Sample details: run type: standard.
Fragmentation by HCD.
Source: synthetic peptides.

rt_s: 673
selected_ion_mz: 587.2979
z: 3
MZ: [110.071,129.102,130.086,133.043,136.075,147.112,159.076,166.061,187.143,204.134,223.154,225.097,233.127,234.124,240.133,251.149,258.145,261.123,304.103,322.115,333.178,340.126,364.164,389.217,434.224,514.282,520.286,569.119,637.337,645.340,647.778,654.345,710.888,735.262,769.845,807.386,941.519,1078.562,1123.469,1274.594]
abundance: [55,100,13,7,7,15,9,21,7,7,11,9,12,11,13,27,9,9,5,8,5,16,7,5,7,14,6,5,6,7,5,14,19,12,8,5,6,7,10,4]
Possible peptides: {"DSHLTQHTRIHTGEK": "confident"}
PTMs: none
Chemical formula: C73H118N26O25
Calculated mass: 1758.8761 Da
Mass error: -2.4 ppm
Explained intensity: 55%
Bonds covered: 7 of 14
Neutral mass: 1758.872 Da
Order taken from the database: D1-H3, T5-Q6, T8-H11, G13-E14
Assigned peaks: 147.11 (y1 +K), 333.18 (y3 +GE), 434.22 (y4 +T), 941.52 (y8), 1078.56 (y9 +H), 654.35 (y11++ +TQ), 710.89 (y12++ +L), 340.13 (b3 +DSH), 807.39 (b14++), 129.10 (y1-H2O), 130.09 (y1-NH3), 258.15 (y2-H2O), 645.34 (y11-H2O++), 322.12 (b3-H2O), 110.07 (Imm-H)